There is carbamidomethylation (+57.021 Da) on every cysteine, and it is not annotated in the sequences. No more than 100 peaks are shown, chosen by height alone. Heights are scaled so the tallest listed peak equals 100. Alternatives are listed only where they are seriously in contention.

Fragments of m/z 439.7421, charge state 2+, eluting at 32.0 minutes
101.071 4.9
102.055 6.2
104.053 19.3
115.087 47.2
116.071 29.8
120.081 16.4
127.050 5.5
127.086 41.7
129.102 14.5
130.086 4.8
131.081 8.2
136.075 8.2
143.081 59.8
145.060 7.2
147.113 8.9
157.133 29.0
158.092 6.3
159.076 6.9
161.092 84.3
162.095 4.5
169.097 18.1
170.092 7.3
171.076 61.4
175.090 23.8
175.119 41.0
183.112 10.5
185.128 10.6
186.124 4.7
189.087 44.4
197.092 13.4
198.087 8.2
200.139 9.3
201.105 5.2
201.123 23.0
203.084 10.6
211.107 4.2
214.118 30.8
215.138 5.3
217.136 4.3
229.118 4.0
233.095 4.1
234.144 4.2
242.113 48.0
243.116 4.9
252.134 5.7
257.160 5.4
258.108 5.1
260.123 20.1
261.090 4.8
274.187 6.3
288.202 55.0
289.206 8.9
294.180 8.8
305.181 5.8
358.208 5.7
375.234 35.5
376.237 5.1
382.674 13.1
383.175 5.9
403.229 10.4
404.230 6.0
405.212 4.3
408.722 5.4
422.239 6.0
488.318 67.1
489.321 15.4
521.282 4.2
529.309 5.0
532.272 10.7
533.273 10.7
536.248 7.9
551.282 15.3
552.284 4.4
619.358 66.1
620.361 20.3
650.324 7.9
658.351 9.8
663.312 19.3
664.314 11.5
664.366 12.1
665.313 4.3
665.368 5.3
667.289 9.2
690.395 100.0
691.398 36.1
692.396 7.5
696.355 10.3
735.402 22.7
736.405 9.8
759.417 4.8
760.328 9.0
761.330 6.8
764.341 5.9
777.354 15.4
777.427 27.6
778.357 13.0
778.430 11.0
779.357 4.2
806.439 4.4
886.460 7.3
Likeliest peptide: TSAMLTVR (0.99)
Mods: none
Error: +0.6 ppm
Share of listed intensity explained: 51%
Bonds covered: 7 of 7
Protein: Obscurin (OBSCN, Q5VST9)
Species: Homo sapiens
Measured neutral mass: 877.470 Da
Residues whose order the peaks leave open: none
Fragment assignments:
| m/z | ion |
|---|---|
| 690.395 | y6 |
| 161.092 | a2 |
| 488.318 | y4 |
| 619.358 | y5 |
| 171.076 | b2-H2O |
| 242.113 | b3-H2O |
| 189.087 | b2 |
| 175.119 | y1 |
| 691.398 | y6 M+1 |
| 375.234 | y3 |
| 777.427 | y7 |
| 175.090 | internal AM-CO |
| 201.123 | internal TV |
| 620.361 | y5 M+1 |
| 260.123 | b3 |
| 104.053 | immonium M |
| 489.321 | y4 M+1 |
| 778.430 | y7 M+1 |
| 203.084 | internal AM |
| 183.112 | internal TV-H2O |
| 131.081 | internal SA-CO |
| 692.396 | y6 M+2 |
| 159.076 | internal SA |
| 158.092 | y1-NH3 |
| 274.187 | y2 |
| 358.208 | y3-NH3 |
| 257.160 | y2-NH3 |
| 215.138 | internal LT |
| 376.237 | y3 M+1 |
| 243.116 | b3-H2O M+1 |
| 759.417 | y7-H2O |
| 162.095 | a2 M+1 |

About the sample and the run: Source species: Homo sapiens. The sample: method: strong cation exchange fractionation; extract: strong cation exchange peptide fraction; fraction: SCX fraction 4. Proteins were subjected to digestion with trypsin. MS2 fragmentation method: HCD.